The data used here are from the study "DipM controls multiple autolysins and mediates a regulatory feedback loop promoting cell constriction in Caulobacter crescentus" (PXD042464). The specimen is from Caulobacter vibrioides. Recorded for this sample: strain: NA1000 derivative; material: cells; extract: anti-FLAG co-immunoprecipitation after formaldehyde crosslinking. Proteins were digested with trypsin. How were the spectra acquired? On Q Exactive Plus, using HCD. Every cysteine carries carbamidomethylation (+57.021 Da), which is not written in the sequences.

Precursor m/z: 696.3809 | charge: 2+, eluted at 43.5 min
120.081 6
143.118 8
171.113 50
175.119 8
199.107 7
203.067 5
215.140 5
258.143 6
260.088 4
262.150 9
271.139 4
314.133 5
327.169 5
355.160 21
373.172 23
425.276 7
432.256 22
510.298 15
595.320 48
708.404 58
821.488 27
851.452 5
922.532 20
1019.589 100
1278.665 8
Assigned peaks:
- y1 +R, 175.12
- y2 +S, 262.15
- y4 +GI, 432.26
- y5 +Y, 595.32
- y6 +I, 708.40
- y7 +I, 821.49
- y8 +T, 922.53
- y9 +P, 1019.59
- y9^2, 510.30
- y12 +GSD, 1278.67
- b2 +LG, 171.11
- b3 +S, 258.14
- b4 +D, 373.17
- b4-18, 355.16
- a2, 143.12
- int PT, 199.11
- int SD, 203.07
- int TI, 215.14
- int GSD, 260.09
- int DPT, 314.13
- int PTII, 425.28
Candidate: LGSDPTIIYGISR
Conf.: 0.99
Modified residues: none | Molecular formula: C62H102N16O20 | Calculated mass: 1390.7456 Da | From protein: Endolytic murein transglycosylase (mltG, A0A0H3C7B6) | Protein positions: 253-265